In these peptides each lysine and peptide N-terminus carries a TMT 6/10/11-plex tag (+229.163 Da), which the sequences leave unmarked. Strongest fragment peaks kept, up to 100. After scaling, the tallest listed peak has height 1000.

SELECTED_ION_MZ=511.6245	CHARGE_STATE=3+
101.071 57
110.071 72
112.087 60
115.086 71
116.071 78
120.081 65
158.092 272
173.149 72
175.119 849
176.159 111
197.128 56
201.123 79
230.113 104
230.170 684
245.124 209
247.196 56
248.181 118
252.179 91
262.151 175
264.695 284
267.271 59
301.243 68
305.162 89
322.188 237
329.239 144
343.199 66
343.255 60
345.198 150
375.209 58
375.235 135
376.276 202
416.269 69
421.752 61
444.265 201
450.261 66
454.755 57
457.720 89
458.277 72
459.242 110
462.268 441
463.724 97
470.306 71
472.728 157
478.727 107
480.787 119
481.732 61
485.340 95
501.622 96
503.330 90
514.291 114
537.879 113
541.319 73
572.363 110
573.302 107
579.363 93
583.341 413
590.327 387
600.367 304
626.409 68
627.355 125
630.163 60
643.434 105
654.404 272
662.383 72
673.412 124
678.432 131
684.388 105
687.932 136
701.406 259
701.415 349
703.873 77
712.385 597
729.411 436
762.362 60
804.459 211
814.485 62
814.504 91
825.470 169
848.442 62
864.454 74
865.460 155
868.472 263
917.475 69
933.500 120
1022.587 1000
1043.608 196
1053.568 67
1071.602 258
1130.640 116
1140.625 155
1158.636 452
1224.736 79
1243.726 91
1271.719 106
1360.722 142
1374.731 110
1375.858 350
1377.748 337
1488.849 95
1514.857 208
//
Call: VRDELTQSLSR [secure, 99%]
Modified residues: only the fixed ones
Molecular formula: C61[13C]4H114N19[15N]O22
Monoisotopic mass: 1531.8521 Da
Error: -0.3 ppm
Taxon: Canis lupus
Measured neutral mass: 1531.852 Da
Fragment matches: [(175.119, "y1"), (262.151, "y2"), (375.235, "y3"), (462.268, "y4"), (590.327, "y5"), (804.459, "y7"), (933.500, "y8"), (329.239, "b1"), (485.340, "b2"), (600.367, "b3"), (729.411, "b4"), (421.752, "b5++"), (1071.602, "b7"), (1158.636, "b8"), (1271.719, "b9"), (158.092, "y1-NH3"), (245.124, "y2-NH3"), (573.302, "y5-NH3"), (583.341, "b3-NH3"), (712.385, "b4-NH3"), (825.470, "b5-NH3"), (1140.625, "b8-H2O"), (627.355, "b9-H2O++"), (301.243, "a1"), (701.415, "a4"), (1043.608, "a7"), (1130.640, "a8"), (1243.726, "a9"), (343.199, "internal-LTQ"), (101.071, "imm. Q"), (112.087, "imm. R-NH3"), (230.170, "cleaved tag")]

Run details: The sample analysed here came from Canis lupus familiaris. Digestion protease: trypsin. The measurements were made on Orbitrap Fusion Lumos.